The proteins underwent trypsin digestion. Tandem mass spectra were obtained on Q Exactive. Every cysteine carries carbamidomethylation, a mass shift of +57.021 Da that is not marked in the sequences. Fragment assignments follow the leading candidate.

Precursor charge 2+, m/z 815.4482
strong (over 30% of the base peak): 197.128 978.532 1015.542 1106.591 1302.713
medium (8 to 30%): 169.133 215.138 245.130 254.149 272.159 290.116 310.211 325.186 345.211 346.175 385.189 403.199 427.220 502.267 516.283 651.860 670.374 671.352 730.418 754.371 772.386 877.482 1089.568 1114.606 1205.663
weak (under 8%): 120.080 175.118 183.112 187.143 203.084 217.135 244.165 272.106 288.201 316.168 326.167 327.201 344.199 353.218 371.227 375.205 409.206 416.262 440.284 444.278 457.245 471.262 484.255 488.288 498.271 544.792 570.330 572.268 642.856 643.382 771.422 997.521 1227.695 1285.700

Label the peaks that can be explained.
244.165 → y2
345.211 → y3
444.278 → y4
670.374 → y6
771.422 → y7
1015.542 → y9
1114.606 → y10
1227.695 → y11
272.159 → b3
403.199 → b4
516.283 → b5
327.201 → y3-H2O
671.352 → y12-NH3 2+
183.112 → b2-H2O
254.149 → b3-H2O
385.189 → b4-H2O
498.271 → b5-H2O
375.205 → a4
488.288 → a5
272.106 → internal-SAM-H2O
290.116 → internal-SAM
310.211 → internal-LVP
316.168 → internal-AML
344.199 → internal-MLV
346.175 → internal-PFT
427.220 → internal-TPEV
572.268 → internal-PFTPE
120.080 → Imm-F

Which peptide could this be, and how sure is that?
LSAMLVPFTPEVTPK
Probability: 99%
Another precursor seems to contribute: ITIPVQTFSNLQIR (2+), giving y1 175.118, b2 215.138, y2 288.201, y3 416.262, y5 643.382, y6 730.418, y7 877.482, y8 978.532, y9 1106.591, y10 1205.663, y11 1302.713